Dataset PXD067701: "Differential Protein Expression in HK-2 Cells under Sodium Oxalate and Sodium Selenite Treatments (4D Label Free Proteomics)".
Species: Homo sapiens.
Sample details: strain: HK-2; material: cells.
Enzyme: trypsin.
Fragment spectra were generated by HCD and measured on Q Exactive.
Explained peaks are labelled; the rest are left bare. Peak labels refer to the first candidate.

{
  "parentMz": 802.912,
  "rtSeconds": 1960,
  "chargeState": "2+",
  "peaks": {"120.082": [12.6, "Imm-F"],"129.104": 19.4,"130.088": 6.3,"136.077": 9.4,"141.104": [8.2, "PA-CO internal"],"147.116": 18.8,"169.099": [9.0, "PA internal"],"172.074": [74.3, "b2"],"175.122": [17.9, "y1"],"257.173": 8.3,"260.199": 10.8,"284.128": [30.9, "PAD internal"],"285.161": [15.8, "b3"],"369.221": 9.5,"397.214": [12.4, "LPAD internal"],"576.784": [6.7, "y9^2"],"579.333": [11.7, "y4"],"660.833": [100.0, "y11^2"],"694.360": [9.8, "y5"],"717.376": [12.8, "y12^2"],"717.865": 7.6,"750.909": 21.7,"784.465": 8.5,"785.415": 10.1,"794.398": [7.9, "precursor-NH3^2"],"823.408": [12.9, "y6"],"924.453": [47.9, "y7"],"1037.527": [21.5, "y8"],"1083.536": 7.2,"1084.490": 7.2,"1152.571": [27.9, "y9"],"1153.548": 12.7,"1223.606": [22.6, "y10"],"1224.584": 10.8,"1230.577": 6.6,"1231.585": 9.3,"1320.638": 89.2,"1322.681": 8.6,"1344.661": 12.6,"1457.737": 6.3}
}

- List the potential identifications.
  GNLPADITEDEFKR
Conf.: confident

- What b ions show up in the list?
  b2 and b3.

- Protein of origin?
  Splicing factor, proline- and glutamine-rich (SFPQ, P23246), residues 302 to 315.